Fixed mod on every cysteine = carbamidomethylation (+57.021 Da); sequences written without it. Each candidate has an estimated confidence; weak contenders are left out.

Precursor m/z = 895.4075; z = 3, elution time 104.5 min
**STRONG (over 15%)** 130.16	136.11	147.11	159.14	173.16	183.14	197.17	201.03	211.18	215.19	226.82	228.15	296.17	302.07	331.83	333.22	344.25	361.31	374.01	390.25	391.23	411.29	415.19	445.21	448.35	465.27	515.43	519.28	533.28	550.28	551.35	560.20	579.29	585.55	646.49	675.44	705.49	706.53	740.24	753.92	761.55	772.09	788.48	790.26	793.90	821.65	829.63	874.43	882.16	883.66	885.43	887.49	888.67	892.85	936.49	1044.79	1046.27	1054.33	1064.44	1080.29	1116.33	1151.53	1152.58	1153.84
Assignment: LTEAYPILSIEDGMSEDDWEGWK
Posterior probability: 99%
Molecular formula: C120H174N26O42S
Calculated mass: 2683.2000 Da
Bonds covered: 14 of 22
Protein match: Enolase (eno, A9W6G9)
Residues: 275-297
Neutral mass: 2683.201 Da
Order not shown by the fragments: L1-T2, S9-M14, E16-D18
Peak labels: 130.16 -> y1-NH3 | 136.11 -> immonium Y | 147.11 -> y1 | 159.14 -> immonium W | 197.17 -> b2-H2O | 215.19 -> b2 | 333.22 -> y2 | 344.25 -> b3 | 390.25 -> y3 | 391.23 -> y3 isotope | 415.19 -> b4 | 519.28 -> y4 | 675.44 -> b6 | 705.49 -> y5 | 788.48 -> b7 | 892.85 -> y15++ | 1054.33 -> y18++ | 1064.44 -> y8 | 1151.53 -> y9

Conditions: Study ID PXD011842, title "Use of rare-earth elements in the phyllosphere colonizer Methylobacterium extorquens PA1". The analysed material came from Methylorubrum extorquens PA1. Sample details: strain: PA1; material: bacterial cells. The proteins were cleaved with trypsin. Run on Orbitrap Fusion, fragmented with HCD. Low-resolution MS/MS; allow 0.5 m/z on fragment masses.